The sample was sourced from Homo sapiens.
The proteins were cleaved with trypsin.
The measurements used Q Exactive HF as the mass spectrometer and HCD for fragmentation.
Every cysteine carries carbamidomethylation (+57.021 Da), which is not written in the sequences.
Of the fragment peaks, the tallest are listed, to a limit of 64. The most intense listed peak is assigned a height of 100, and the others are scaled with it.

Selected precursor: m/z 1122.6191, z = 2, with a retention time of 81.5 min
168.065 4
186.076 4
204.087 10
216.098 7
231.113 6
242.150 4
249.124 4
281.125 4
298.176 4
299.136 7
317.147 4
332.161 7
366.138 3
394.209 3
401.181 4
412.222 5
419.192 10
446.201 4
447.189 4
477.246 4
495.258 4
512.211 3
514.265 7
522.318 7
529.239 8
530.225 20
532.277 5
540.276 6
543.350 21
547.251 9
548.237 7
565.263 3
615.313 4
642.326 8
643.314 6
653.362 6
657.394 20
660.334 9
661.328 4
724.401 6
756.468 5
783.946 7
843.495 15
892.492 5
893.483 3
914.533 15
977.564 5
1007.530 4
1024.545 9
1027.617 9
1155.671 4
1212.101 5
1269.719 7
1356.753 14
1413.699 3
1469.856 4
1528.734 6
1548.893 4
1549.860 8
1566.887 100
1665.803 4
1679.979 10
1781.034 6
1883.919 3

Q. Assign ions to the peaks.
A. y5 at 543.350, y6 at 657.394, y7 at 756.468, y8 at 843.495, y9 at 914.533, y10 at 1027.617, y11 at 1155.671, y12 at 1269.719, y13 at 1356.753, y15 at 1566.887, y15²⁺ at 783.946, y16 at 1679.979, y17 at 1781.034, b2 at 216.098, b3 at 317.147, b5 at 565.263, y15-H2O at 1548.893, y15-NH3 at 1549.860, b3-H2O at 299.136, b4-H2O at 446.201, b4-NH3 at 447.189, b5-H2O at 547.251, b5-NH3 at 548.237, b6-H2O at 660.334, b6-NH3 at 661.328, internal TF-H2O at 231.113, internal QL at 242.150, internal TF at 249.124, internal PLS at 298.176, internal PLSN at 412.222, internal PLSNQ at 540.276, internal PLSNQL at 653.362

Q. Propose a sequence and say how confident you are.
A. QSTFTLPLSNQLASVNPSLVK
Chance of being right: 0.99
Other possibilities: none

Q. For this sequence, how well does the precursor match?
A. The m/z calculates to 1122.6154, so the error is +3.3 ppm.

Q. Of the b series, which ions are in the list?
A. b2, b3 and b5.